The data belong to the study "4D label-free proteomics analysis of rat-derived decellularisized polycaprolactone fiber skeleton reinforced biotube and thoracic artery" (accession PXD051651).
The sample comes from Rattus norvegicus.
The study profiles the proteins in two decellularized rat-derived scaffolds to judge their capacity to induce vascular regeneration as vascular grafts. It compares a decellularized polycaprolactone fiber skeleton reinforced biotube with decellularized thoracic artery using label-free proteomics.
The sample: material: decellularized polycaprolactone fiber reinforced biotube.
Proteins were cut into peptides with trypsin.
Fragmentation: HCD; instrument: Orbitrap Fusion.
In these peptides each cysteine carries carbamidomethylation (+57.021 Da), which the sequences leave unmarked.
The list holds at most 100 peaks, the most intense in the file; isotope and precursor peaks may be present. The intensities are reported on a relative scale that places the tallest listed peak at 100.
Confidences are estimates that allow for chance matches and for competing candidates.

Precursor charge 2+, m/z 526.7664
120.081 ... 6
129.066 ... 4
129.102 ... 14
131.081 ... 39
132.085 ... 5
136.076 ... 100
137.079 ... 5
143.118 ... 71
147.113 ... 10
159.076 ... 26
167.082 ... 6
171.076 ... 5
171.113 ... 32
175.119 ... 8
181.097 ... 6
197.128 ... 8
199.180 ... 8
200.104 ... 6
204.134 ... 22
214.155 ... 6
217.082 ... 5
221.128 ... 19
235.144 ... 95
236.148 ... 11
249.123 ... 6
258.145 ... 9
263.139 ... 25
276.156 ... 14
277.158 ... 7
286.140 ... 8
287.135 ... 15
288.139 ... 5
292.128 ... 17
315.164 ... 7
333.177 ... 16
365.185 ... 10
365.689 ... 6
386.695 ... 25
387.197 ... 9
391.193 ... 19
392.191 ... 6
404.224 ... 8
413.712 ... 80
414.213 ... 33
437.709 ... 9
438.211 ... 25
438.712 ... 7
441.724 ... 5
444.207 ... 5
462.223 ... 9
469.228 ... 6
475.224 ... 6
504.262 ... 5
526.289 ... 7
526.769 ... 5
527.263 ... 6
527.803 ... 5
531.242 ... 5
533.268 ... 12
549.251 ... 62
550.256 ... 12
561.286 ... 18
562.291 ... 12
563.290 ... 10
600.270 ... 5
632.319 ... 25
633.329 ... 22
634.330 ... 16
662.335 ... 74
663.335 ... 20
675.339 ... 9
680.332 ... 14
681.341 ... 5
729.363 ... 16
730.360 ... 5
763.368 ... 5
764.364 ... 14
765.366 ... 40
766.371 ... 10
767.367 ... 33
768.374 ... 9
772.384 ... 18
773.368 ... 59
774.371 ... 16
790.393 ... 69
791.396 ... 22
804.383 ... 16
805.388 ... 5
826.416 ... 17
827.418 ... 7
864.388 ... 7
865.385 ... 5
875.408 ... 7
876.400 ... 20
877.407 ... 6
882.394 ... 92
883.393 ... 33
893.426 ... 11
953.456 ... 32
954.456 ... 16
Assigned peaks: 147.113 -> y1 +K | 204.134 -> y2 +G | 333.177 -> y3 +E | 462.223 -> y4 +E | 549.251 -> y5 +S | 662.335 -> y6 +I | 790.393 -> y7 +Q | 953.456 -> y8 +Y | 263.139 -> b2 +VY | 391.193 -> b3 +Q | 129.102 -> y1-H2O | 315.164 -> y3-H2O | 444.207 -> y4-H2O | 531.242 -> y5-H2O | 772.384 -> y7-H2O | 773.368 -> y7-NH3 | 386.695 -> y7-H2O^2 | 235.144 -> a2 | 526.769 -> prec^2 | 217.082 -> int. SE | 292.128 -> int. YQ | 136.076 -> immonium Y | 137.079 -> immonium Y isotope | 236.148 -> a2 isotope | 387.197 -> y7-H2O^2 isotope | 550.256 -> y5 isotope | 663.335 -> y6 isotope | 774.371 -> y7-NH3 isotope | 791.396 -> y7 isotope | 954.456 -> y8 isotope
Candidate: VYQISEEGK
Confidence: 0.99
Modifications: none
Calculated monoisotopic mass: 1051.5186 Da
Error: -0.3 ppm
Bond coverage: 8 of 8
Protein match: Fibronectin (Fn1, P04937)
Residues: 789-797
Observed mass: 1051.518 Da
Termini: one end was not made by the enzyme
Order not fixed by the main ion series: none